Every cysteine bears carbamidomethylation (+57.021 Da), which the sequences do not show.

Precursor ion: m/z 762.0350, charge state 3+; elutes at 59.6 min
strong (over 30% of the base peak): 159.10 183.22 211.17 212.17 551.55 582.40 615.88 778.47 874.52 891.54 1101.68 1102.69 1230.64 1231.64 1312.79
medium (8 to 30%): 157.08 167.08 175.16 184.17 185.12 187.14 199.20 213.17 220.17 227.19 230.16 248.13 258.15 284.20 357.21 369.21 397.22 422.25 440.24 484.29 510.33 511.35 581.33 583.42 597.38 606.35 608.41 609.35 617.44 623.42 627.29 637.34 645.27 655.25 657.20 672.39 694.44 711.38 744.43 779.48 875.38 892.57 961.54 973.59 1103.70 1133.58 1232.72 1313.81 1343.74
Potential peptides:
1. CSPSPDALLLPCVYEAAAHGR: firm, 99%
PTMs: only the fixed ones
Calculated mass: 2283.0776 Da
Precursor error: +2.4 ppm
Bonds covered: 12 of 20
Organism: Trypanosoma brucei
Precursor neutral mass: 2283.083 Da
Matched peaks: 157.08 [y1-H2O], 175.16 [y1], 220.17 [a2], 230.16 [b2-H2O], 248.13 [b2], 369.21 [y3], 422.25 [y4-H2O], 440.24 [y4], 511.35 [y5], 582.40 [y6], 615.88 [y11(2+)], 672.39 [y12(2+)], 694.44 [y7-NH3], 711.38 [y7], 778.47 [b14-H2O(2+)], 874.52 [y8], 875.38 [y8 M+1], 973.59 [y9], 1133.58 [y10], 1230.64 [y11], 1231.64 [y11 M+1], 1343.74 [y12]

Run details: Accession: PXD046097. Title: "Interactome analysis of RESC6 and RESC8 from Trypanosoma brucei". This one is from Trypanosoma brucei. Biotin labelling (100 µM, 20 min), mitochondrial isolation, streptavidin bead pulldown, SDS-aided on-bead precipitation and trypsin digestion; nano-LC on a 65 cm CSH C18 column, Orbitrap Fusion Lumos, DDA with HCD and ion trap MS2. For digestion, trypsin was used. Tandem mass spectra were obtained on Orbitrap Fusion Lumos by means of HCD fragmentation. Fragment tolerance: 0.5 m/z.